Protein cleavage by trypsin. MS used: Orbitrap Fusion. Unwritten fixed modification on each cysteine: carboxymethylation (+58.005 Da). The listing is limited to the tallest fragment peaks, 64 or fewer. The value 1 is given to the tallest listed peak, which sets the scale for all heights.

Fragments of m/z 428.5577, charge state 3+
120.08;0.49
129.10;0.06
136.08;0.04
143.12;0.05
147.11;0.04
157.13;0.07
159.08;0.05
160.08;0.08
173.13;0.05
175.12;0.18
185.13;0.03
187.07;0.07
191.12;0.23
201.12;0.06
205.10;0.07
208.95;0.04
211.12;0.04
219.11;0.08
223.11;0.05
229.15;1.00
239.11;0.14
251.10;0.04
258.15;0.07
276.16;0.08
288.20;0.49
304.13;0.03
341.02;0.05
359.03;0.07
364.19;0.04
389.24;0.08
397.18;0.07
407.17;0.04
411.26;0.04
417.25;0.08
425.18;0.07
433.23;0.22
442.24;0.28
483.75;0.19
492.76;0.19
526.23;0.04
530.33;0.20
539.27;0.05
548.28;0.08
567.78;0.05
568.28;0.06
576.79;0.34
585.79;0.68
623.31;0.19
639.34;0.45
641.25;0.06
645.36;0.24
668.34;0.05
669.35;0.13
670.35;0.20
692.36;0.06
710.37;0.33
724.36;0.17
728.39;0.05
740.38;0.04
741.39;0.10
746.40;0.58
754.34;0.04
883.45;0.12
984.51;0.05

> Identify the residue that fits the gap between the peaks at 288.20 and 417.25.
Observed difference: 129.05. Matching residue: glutamate (E). Residue mass: 129.04.

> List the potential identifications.
IGETHTDIELR (0.99)

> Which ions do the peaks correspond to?
143.12 → a2
159.08 → int. GE-28
175.12 → y1
187.07 → int. GE
211.12 → int. TH-28
239.11 → int. TH
288.20 → y2
417.25 → y3
425.18 → int. GETH
433.23 → y7-18(2+)
442.24 → y7(2+)
483.75 → y8-18(2+)
492.76 → y8(2+)
530.33 → y4
548.28 → y9-18(2+)
576.79 → y10-18(2+)
585.79 → y10(2+)
645.36 → y5
728.39 → y6-18
746.40 → y6
754.34 → b7
984.51 → y8

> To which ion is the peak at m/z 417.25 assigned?
The identity of the m/z 417.25 peak is y3: the last 3 residues (ELR), charge 1+.

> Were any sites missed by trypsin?
None were missed.

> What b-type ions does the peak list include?
b7.

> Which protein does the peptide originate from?
Collagen alpha-1(XIV) chain (A0A480LFD9), residues 511 to 521; number of other genes with the same peptide: 31.